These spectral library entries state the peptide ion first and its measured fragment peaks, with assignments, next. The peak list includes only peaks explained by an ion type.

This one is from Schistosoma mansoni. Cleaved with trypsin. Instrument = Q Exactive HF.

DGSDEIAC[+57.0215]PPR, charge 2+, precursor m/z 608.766
(86.097, 71.8) "immonium L/I"
(173.055, 12.7) "b2"
(175.118, 14.1) "y1"
(352.197, 13.5) "y3-NH3"
(369.223, 35.0) "y3"
(529.254, 32.0) "y4"
(600.292, 100.0) "y5"
(713.375, 46.6) "y6"
(842.417, 26.3) "y7"
(940.425, 20.8) "y8-NH3"
(957.447, 18.8) "y8"
Conf.: 99%

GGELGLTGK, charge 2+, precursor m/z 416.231
(129.102, 16.8) "y1-H2O"
(130.086, 5.8) "y1-NH3"
(147.113, 8.6) "y1"
(186.123, 5.7) "y2-H2O"
(187.071, 5.9) "internal GE"
(197.128, 10.0) "internal LT-H2O"
(201.123, 5.3) "y4-NH3++"
(204.134, 19.2) "y2"
(215.138, 5.5) "internal LT"
(216.097, 4.5) "a3"
(243.133, 4.1) "internal EL"
(244.092, 28.9) "b3"
(305.181, 36.0) "y3"
(329.181, 4.2) "internal GLTG"
(418.265, 11.2) "y4"
(457.276, 4.2) "y5-H2O"
(475.286, 100.0) "y5"
(588.370, 66.2) "y6"
(699.401, 8.4) "y7-H2O"
(717.410, 8.5) "y7"
Conf.: 99%

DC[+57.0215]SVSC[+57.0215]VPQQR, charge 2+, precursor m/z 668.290
(175.118, 20.8) "y1"
(276.065, 16.2) "b2"
(345.085, 14.3) "b3-H2O"
(528.288, 53.1) "y4"
(787.387, 17.5) "y6"
(874.417, 100.0) "y7"
(1060.519, 26.0) "y9"
Conf.: 99%